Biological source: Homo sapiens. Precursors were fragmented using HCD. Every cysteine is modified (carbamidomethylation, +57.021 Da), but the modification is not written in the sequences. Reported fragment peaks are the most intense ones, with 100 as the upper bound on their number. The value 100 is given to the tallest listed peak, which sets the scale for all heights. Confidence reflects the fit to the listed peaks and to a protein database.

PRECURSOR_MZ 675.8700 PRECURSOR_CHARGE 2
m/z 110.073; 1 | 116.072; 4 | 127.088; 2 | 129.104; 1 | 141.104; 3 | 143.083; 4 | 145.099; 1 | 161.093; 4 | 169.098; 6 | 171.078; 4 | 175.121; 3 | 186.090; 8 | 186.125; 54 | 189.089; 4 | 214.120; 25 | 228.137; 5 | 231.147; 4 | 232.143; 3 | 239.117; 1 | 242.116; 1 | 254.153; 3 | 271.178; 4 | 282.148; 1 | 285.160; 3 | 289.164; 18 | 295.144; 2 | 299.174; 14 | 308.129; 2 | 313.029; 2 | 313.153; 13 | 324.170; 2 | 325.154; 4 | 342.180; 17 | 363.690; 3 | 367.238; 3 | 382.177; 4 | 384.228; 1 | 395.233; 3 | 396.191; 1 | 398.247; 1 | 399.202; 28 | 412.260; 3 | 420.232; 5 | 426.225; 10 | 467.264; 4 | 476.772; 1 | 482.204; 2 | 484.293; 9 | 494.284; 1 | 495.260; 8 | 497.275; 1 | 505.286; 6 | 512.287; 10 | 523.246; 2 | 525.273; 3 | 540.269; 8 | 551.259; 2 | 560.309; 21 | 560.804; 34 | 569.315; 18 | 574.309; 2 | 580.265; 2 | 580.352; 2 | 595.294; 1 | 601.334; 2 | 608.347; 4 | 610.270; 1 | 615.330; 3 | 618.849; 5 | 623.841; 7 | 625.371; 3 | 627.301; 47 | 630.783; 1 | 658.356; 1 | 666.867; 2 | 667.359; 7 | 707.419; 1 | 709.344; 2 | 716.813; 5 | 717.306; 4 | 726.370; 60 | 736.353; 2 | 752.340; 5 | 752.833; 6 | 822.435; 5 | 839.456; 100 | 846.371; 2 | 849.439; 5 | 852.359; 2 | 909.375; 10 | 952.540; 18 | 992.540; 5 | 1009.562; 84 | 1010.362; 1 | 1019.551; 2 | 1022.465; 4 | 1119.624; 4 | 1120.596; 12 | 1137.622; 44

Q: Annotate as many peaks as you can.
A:
175.121  y1+ +R
232.143  y2+ +G
289.164  y3+ +G
426.225  y4+ +H
540.269  y5+ +N
627.301  y6+ +S
726.370  y7+ +V
363.690  y7++
839.456  y8+ +I
420.232  y8++
952.540  y9+ +I
476.772  y9++
1009.562  y10+ +G
505.286  y10++
1137.622  y11+ +Q
569.315  y11++
618.849  y12++ +V
214.120  b2+ +NV
342.180  b3+ +Q
399.202  b4+ +G
512.287  b5+ +I
625.371  b6+ +I
560.309  b11++
523.246  y5-NH3+
610.270  y6-NH3+
709.344  y7-NH3+
822.435  y8-NH3+
992.540  y10-NH3+
1120.596  y11-NH3+
560.804  y11-NH3++
324.170  b3-H2O+
325.154  b3-NH3+
382.177  b4-NH3+
495.260  b5-NH3+
608.347  b6-NH3+
707.419  b7-NH3+
186.125  a2+
484.293  a5+
666.867  p-H2O++
667.359  p-NH3++
186.090  QG internal
228.137  VQ internal
285.160  VQG internal
299.174  QGI internal
398.247  VQGI internal
412.260  QGII internal
110.073  H immonium

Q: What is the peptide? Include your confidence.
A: NVQGIIVSNHGGR
How sure: 99%
Close rivals: -